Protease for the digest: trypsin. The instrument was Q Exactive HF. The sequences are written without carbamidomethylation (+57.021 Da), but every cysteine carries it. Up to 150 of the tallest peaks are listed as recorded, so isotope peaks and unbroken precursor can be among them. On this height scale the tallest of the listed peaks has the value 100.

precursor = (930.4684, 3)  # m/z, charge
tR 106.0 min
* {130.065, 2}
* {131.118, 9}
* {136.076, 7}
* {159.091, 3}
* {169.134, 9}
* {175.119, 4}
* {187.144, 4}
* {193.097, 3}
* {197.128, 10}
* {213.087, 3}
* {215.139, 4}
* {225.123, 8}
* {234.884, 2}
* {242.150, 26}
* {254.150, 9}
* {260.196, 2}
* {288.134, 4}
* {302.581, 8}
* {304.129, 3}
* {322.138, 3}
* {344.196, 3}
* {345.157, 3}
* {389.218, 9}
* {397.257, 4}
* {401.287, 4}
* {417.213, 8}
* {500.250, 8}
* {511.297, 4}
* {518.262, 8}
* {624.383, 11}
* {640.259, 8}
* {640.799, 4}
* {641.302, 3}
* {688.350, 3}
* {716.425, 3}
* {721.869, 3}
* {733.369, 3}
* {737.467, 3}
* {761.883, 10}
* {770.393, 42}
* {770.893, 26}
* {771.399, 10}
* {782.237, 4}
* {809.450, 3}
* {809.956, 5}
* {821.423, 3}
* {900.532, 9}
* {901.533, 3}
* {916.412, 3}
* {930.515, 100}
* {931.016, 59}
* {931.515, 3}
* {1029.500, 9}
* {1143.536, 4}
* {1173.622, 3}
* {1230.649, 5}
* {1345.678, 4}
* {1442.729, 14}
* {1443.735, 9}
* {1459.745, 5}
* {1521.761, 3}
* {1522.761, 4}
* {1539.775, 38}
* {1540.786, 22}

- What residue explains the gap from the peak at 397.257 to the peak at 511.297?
  Peak-to-peak difference 114.040; matches asparagine (N), residue mass 114.043.

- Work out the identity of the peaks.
  260.196 [y2] | 397.257 [y3] | 511.297 [y4] | 624.383 [y5] | 737.467 [y6] | 900.532 [y7] | 1173.622 [y10] | 1230.649 [y11] | 1345.678 [y12] | 1442.729 [y13] | 721.869 [y13^2] | 1539.775 [y14] | 770.393 [y14^2] | 242.150 [b2] | 733.369 [b6] | 1521.761 [y14-H2O] | 1522.761 [y14-NH3] | 761.883 [y14-NH3^2] | 225.123 [b2-NH3] | 169.134 [internal-PV-CO] | 197.128 [internal-PV] | 213.087 [internal-PD] | 254.150 [internal-PVG] | 288.134 [internal-WT] | 304.129 [internal-GYT-H2O] | 322.138 [internal-GYT] | 344.196 [internal-FPV] | 345.157 [internal-WTG] | 417.213 [internal-PVGY] | 518.262 [internal-PVGYT] | 136.076 [imm. Y] | 159.091 [imm. W] | 770.893 [y14^2 iso1] | 771.399 [y14^2 iso2] | 901.533 [y7 iso1] | 1443.735 [y13 iso1] | 1540.786 [y14 iso1]

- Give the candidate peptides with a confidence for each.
  IQWTGFPVGYTPPDGSADYIINHLK (99%)

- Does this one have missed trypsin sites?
  Zero.

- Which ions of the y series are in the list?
  y2, y3, y4, y5, y6, y7, y10, y11, y12, y13 and y14.

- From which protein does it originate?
  Transmembrane 9 superfamily member (KK1_030195, A0A151RZY8), residues 153 to 177 (other genes whose proteins hold it: 1).